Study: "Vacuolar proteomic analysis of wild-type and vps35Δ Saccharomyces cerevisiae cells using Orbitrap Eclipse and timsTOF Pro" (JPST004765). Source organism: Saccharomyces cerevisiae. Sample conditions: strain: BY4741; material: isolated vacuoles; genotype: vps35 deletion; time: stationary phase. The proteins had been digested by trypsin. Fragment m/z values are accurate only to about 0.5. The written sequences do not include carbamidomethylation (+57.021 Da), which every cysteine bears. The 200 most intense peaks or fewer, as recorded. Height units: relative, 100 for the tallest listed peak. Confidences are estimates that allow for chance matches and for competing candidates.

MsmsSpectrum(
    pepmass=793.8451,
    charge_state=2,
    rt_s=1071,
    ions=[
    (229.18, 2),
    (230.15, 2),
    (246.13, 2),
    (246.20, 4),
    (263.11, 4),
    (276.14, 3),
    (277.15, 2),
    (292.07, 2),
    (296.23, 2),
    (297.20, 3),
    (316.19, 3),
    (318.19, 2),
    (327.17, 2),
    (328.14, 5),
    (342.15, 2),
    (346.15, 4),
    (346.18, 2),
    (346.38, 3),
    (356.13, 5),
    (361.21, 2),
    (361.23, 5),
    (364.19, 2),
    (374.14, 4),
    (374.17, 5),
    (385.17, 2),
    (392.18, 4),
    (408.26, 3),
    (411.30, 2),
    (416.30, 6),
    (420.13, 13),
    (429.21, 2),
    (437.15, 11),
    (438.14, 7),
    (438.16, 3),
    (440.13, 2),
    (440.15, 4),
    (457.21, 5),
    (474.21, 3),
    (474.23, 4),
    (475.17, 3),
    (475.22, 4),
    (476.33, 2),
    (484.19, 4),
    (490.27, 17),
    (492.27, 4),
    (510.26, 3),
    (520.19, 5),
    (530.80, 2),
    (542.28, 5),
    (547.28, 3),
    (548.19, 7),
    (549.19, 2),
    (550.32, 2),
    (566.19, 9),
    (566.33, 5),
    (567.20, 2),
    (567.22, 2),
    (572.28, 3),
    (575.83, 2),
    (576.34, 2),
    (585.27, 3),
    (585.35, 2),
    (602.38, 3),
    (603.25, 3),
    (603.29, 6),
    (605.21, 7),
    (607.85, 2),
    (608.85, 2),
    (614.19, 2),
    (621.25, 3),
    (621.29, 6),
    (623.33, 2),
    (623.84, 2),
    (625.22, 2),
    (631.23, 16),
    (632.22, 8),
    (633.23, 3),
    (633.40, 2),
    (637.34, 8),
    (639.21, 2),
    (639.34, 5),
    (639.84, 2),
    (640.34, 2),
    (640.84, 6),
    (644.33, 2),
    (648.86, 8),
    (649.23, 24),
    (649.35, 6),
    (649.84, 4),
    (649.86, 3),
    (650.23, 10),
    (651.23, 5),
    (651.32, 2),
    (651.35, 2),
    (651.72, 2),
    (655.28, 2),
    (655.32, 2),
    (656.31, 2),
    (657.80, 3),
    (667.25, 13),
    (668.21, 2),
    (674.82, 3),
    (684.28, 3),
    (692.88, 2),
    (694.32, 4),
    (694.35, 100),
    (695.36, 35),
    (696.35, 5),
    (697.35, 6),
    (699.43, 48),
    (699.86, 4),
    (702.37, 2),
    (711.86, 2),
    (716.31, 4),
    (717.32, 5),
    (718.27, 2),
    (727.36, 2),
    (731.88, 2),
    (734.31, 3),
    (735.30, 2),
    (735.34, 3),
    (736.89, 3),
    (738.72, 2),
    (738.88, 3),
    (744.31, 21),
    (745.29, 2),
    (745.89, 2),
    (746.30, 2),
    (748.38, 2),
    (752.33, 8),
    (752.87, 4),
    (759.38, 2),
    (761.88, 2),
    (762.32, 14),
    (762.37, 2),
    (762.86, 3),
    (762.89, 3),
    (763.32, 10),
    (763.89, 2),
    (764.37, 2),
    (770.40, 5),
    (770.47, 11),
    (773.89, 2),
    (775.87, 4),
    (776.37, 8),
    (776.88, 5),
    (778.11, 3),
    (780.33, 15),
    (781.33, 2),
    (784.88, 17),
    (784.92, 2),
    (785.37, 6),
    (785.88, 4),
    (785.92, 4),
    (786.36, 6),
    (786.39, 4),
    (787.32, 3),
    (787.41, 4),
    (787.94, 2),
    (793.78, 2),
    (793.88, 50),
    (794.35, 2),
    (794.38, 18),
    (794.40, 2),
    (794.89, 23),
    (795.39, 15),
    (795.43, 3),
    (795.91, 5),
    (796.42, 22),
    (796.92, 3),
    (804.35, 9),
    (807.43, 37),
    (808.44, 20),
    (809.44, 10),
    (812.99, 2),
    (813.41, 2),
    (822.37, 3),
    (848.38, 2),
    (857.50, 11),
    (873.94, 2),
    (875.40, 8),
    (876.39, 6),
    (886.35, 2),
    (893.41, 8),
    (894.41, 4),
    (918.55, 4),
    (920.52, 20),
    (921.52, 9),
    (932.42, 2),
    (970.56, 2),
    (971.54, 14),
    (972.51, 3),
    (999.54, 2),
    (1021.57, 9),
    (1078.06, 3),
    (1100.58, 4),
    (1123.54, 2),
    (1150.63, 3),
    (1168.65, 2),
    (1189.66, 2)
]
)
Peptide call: ECM[Oxidation]Q[Deamidated]TLLGFEADR
Est. probability: 90%
Modifications: oxidation on M3 and deamidation on Q4 | Formula: C65H103N17O25S2 | Calculated mass: 1585.6752 Da | Precursor error: +0.3 ppm | Share of listed intensity explained: 34% | Backbone bonds with an ion: 8 of 12 | Taxon: Saccharomyces cerevisiae | Residues whose order the peaks leave open: E1-M3, A11-R13
Fragment ions:
y3: 361.23
b3-NH3: 420.13
b3: 437.15
y4: 490.27
b4-H2O: 548.19
b4: 566.19
y5: 637.34
a5: 639.21
b5-H2O: 649.23
b5: 667.25
b5 isotope: 668.21
y6: 694.35
y6 isotope: 695.36
b6-H2O: 762.32
b6: 780.33
b6 isotope: 781.33
parent-H2O^2+: 784.88
y7: 807.43
y7 isotope: 808.44
b7-H2O: 875.40
b7: 893.41
b7 isotope: 894.41
y8: 920.52
y8 isotope: 921.52
b8-H2O: 932.42
y9: 1021.57
y10: 1150.63